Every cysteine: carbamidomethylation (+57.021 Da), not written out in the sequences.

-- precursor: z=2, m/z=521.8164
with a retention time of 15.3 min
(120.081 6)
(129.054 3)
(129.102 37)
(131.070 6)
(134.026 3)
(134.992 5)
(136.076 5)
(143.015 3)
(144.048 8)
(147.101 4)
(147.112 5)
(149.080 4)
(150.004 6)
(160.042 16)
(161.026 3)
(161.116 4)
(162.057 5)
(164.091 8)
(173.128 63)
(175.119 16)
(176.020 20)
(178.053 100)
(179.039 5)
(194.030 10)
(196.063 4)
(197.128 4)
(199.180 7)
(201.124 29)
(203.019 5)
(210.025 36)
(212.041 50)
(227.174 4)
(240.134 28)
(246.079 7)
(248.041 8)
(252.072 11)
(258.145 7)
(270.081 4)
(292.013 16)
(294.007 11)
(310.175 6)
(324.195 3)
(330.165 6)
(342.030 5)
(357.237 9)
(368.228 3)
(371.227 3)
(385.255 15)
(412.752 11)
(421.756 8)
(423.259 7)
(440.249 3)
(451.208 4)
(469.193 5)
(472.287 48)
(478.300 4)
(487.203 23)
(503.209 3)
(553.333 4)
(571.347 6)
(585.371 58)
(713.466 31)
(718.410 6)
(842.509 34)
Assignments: a2+ = 173.128, y1+ = 175.119, b2+ = 201.124, b3+ = 330.165, y6++ = 357.237, y3-NH3+ = 368.228, int. LEK = 371.227, y3+ = 385.255, y7-H2O++ = 412.752, y7++ = 421.756, b4-H2O+ = 440.249, y4+ = 472.287, y8++ = 478.300, b5-H2O+ = 553.333, b5+ = 571.347, y5+ = 585.371, y6+ = 713.466, y7+ = 842.509
Candidates:
1) SLEKLSPLR 0.99
Modifications: none; Elemental formula: C46H83N13O14; Protein match: Nonsense-mediated mRNA decay factor SMG7 (Smg7, Q5RJH6); Taxon: Mus musculus; Neutral mass: 1041.618 Da; Order not fixed by the main ion series: P7-L8

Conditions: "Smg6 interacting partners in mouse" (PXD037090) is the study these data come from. Source organism: Mus musculus. Sample details: material: testis lysate; treatment: immunoprecipitation with anti-SMG7. Digestion enzyme: trypsin. Instrument: LTQ Orbitrap Elite; fragmentation: HCD.